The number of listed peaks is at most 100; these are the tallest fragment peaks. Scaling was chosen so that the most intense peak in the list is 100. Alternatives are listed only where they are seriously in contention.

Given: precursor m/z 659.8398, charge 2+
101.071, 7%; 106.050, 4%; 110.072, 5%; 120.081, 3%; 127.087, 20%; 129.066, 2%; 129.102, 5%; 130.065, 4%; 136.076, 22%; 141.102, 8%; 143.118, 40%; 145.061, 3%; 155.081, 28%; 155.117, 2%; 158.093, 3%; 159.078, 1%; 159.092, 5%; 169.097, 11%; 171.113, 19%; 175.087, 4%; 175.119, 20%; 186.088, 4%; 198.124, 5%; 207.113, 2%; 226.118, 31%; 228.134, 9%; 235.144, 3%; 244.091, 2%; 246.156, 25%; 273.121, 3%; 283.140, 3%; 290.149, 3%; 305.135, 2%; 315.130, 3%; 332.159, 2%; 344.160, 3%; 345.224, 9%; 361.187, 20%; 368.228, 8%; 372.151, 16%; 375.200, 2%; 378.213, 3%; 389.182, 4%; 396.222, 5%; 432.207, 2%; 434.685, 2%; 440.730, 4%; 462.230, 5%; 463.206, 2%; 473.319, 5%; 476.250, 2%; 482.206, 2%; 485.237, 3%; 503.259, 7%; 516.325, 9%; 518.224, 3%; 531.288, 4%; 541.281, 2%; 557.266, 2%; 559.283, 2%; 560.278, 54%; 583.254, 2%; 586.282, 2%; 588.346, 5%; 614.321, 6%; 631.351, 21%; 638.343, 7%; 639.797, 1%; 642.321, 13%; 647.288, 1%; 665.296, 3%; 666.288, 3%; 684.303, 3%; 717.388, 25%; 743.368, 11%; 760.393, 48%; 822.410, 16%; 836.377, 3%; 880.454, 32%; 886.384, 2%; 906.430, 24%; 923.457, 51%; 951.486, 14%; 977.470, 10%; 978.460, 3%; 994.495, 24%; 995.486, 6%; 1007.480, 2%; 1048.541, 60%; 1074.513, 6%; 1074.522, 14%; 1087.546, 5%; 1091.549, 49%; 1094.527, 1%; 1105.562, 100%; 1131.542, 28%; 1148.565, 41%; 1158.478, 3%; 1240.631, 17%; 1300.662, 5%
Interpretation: GIGPAYEDK(+43.01)VAR, probability 90%
PTMs: carbamylation on K9
Calculated mass: 1317.6677 Da
Precursor error: -2.0 ppm
Matched intensity: 53%
Protein: Adenylosuccinate synthetase (purA, Q9HUM6)
Position in protein: 133-144
Species: Pseudomonas aeruginosa
Residues the ladder does not order: G1-I2
Peak identities: int. GP-CO 127.087, imm Y 136.076, int. PA-CO 141.102, a2 143.118, int. GP 155.081, y1-NH3 158.093, int. PA 169.097, b2 171.113, y1 175.119, int. GPA 226.118, b3 228.134, y2 246.156, int. PAY 332.159, y3 345.224, a5 368.228, b5-H2O 378.213, int. GPAY 389.182, b5 396.222, y7 2+ 462.230, y4 516.325, a6 531.288, b6-H2O 541.281, b6 559.283, y5-NH3 614.321, y5 631.351, y6-NH3 743.368, y6 760.393, y7-NH3 906.430, y7 923.457, y8-NH3 977.470, y8 994.495, y9-NH3 1074.522, y9 1091.549, y10-NH3 1131.542, y10 1148.565

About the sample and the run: organism=Pseudomonas aeruginosa BWHPSA046. Lysate (1 mg/mL) incubated with CyC32yne 200 µM or DMSO overnight; click reaction with desthiobiotin-PEG3-azide; acetone precipitation; streptavidin enrichment; in-gel trypsin digestion; nanoLC-MS/MS on Q Exactive Plus (HCD). Conditions of this sample: strain: PAO1; material: total cell lysate; extract: streptavidin enrichment of desthiobiotin-clicked proteins. Proteolytic enzyme: trypsin. These spectra were measured on Q Exactive Plus. Fragments with a clear isotope pattern were recalculated as singly charged ions.